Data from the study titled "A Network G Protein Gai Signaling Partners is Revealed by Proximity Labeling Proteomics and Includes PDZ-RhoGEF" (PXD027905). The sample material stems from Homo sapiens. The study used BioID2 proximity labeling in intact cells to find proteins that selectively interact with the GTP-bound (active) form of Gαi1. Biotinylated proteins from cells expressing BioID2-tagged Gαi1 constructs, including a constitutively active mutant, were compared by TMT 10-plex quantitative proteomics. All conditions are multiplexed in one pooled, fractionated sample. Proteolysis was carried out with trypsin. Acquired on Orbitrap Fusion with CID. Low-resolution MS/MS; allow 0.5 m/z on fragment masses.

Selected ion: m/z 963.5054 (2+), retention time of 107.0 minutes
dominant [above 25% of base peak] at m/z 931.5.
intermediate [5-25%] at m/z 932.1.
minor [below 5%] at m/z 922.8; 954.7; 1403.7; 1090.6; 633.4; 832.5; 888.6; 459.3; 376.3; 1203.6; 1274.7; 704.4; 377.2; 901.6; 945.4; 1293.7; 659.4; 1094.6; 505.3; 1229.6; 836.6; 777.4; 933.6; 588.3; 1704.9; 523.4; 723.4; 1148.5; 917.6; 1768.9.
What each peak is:
| m/z | ion |
|---|---|
| 376.3 | y1 |
| 523.4 | y2 |
| 633.4 | b3 |
| 704.4 | b4 |
| 723.4 | y4 |
| 832.5 | b5 |
| 836.6 | y5 |
| 954.7 | precursor-18(2+) |
| 1090.6 | b7 |
| 1203.6 | b8 |
| 1274.7 | b9 |
Proposed peptide: [TMT6plex]-FQQAQEELAEM[Oxidation]K[TMT6plex]
Confidence: high
PTMs: a TMT 6/10/11-plex tag on the N-terminus, oxidation on M11 and a TMT 6/10/11-plex tag on K12
Formula: C78[13C]8H138N18[15N]2O27S
Calculated monoisotopic mass: 1924.9970 Da
Explained intensity: 12%
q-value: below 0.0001
Order not shown by the fragments: F1-Q3